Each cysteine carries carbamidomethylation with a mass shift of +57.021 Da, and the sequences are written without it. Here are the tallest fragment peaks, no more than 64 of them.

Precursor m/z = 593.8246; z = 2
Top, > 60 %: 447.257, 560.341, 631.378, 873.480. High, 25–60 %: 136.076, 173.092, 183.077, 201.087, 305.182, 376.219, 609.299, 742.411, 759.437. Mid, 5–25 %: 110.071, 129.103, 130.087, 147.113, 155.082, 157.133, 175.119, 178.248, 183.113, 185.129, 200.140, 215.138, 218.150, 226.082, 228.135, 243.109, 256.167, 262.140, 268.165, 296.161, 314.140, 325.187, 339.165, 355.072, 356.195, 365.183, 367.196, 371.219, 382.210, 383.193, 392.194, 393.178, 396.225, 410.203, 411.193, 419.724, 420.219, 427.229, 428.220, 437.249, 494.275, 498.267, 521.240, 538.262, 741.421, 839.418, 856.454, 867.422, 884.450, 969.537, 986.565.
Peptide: EALNQALAASAK 99%
Modifications: none
Molecular formula: C50H87N15O18
Precursor mass error: -0.6 ppm
Backbone bonds with an ion: 10 of 11
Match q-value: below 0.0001
Order not shown by the fragments: E1-A2
Identified fragments: 129.103 y1-H2O, 130.087 y1-NH3, 147.113 y1, 157.133 internal-AL-CO, 173.092 a2, 183.077 b2-H2O, 185.129 internal-AL, 200.140 y2-H2O, 201.087 b2, 218.150 y2, 228.135 internal-LN, 243.109 internal-NQ, 256.167 internal-ALA, 296.161 b3-H2O, 305.182 y3, 356.195 internal-LNQ, 371.219 y8-H2O 2+, 376.219 y4, 410.203 b4-H2O, 411.193 b4-NH3, 427.229 internal-ALNQ, 447.257 y5, 538.262 b5-H2O, 560.341 y6, 609.299 b6-H2O, 631.378 y7, 741.421 y8-H2O, 742.411 y8-NH3, 759.437 y8, 856.454 y9-NH3, 873.480 y9, 969.537 y10-NH3, 986.565 y10

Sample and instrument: Origin (species): Moorella thermoacetica ATCC 39073. The sample: strain: ATCC 39073. Cleavage enzyme: trypsin. Fragmentation was carried out by HCD, with Orbitrap Fusion Lumos as the instrument.